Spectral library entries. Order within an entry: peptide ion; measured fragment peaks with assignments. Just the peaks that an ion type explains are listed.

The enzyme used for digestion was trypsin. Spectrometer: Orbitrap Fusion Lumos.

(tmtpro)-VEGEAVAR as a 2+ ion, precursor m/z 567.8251
175.119[75] = y1
229.129[24] = y2-NH3
246.156[7] = y2
305.213[13] = intact tag
316.114[5] = int EGE
328.198[6] = y3-NH3
345.225[5] = y3
376.288[15] = a1
387.152[9] = int EGEA
404.282[34] = b1
416.261[66] = y4
533.324[24] = b2
558.819[12] = p-H2O^2
590.345[14] = b3
602.324[74] = y6
691.395[9] = a4
719.389[67] = b4
731.367[39] = y7
762.432[9] = a5
790.425[100] = b5
889.493[40] = b6
Est. probability: 0.99

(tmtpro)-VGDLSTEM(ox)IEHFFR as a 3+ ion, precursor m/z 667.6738
175.119[23] = y1
303.660[12] = y4^2
305.215[18] = intact tag
322.187[11] = y2
404.282[17] = b1
469.256[24] = y3
576.330[100] = b3
606.313[58] = y4
689.413[48] = b4
735.357[30] = y5
776.450[27] = b5
848.443[21] = y6
859.477[15] = b6-H2O
931.478[28] = y7-CH4SO
1006.542[11] = b7
1060.514[16] = y8-CH4SO
Est. probability: 0.99

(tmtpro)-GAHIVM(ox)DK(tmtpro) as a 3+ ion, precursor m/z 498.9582
110.071[24] = imm. H
285.669[100] = b3^2
305.214[10] = intact tag
325.194[7] = y3-CH4SO^2
342.212[13] = b4^2
357.194[6] = y3^2
391.745[8] = b5^2
433.273[69] = b2
451.320[35] = y1
542.337[20] = a3
566.347[23] = y2
570.331[83] = b3
649.384[46] = y3-CH4SO
683.414[9] = b4
713.384[19] = y3
748.451[22] = y4-CH4SO
812.451[12] = y4
Est. probability: 0.99

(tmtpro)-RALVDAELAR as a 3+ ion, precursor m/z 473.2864
175.119[52] = y1
201.087[4] = int AE
229.130[13] = y2-NH3
231.161[13] = b1^2
246.156[6] = y2
266.680[5] = b2^2
316.114[7] = int DAE
323.221[5] = b3^2
342.213[10] = y3-NH3
359.240[34] = y3
372.756[6] = b4^2
430.270[67] = b5^2
465.788[18] = b6^2
467.281[6] = p-H2O^3
488.282[15] = y4
515.326[53] = b2-NH3
530.310[93] = b7^2
559.319[100] = y5
586.851[34] = b8^2
628.411[30] = b3-NH3
674.346[60] = y6
773.414[34] = y7
842.502[5] = b5-NH3
859.535[4] = b5
886.498[18] = y8
957.535[45] = y9
1031.622[4] = a7
1059.612[16] = b7
Est. probability: 0.99

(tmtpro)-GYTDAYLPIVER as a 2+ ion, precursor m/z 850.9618
136.075[7] = imm. Y
175.119[20] = y1
211.144[8] = int LP
229.117[4] = int VE
305.214[5] = intact tag
310.212[8] = int PIV
362.236[9] = b1
386.203[8] = y3-NH3
497.306[4] = a2
525.303[9] = b2
596.341[15] = y5-NH3
613.366[34] = y5
709.423[8] = y6-NH3
726.453[14] = y6
741.374[29] = b4
812.410[27] = b5
889.515[8] = y7
947.481[6] = a6
960.551[100] = y8
975.475[49] = b6
1060.559[9] = a7
1075.577[13] = y9
1088.560[39] = b7
1176.628[9] = y10
1339.687[10] = y11
Est. probability: 0.99